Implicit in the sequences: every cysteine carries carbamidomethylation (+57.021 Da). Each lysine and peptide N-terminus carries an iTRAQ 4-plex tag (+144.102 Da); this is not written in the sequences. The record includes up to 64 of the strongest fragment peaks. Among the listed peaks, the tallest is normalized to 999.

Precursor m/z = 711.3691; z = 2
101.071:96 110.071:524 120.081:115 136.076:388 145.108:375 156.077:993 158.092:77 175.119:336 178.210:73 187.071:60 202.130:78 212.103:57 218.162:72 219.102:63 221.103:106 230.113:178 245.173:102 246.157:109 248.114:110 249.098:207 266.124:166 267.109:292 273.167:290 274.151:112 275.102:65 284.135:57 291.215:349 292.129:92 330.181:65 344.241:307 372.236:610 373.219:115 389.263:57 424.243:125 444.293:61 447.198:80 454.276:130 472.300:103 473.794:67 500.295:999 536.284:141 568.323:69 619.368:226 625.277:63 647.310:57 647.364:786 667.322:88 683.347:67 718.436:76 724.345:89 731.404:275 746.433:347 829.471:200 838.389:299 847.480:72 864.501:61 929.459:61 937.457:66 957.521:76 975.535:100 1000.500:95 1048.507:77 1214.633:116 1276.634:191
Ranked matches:
* GAVQFVTQYQH (confidence 99%)
Modifications: only the fixed ones | Monoisotopic mass: 1420.7221 Da | Precursor error: +1.1 ppm | Explained intensity: 65% | Source protein: Protein transport protein Sec23A (Sec23a, Q01405) | Protein's organism: Mus musculus | Termini: one end was not made by the enzyme | Order not shown by the fragments: none
Peaks accounted for: 156.077 = y1; 284.135 = y2; 447.198 = y3; 202.130 = b1; 273.167 = b2; 372.236 = b3; 500.295 = b4; 647.364 = b5; 746.433 = b6; 847.480 = b7; 975.535 = b8; 266.124 = y2-H2O; 267.109 = y2-NH3; 829.471 = b7-H2O; 957.521 = b8-H2O; 245.173 = a2; 344.241 = a3; 472.300 = a4; 619.368 = a5; 718.436 = a6; 212.103 = internal-TQ-H2O; 230.113 = internal-TQ; 292.129 = internal-QY; 101.071 = immonium Q; 110.071 = immonium H; 120.081 = immonium F; 136.076 = immonium Y; 145.108 = whole tag

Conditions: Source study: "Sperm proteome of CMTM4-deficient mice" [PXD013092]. Sample from Mus musculus. Conditions of this sample: material: sperm; itraq mix: Cmtm4 knockout and wild type. Proteins were digested with trypsin. Note that the instrument was Q Exactive.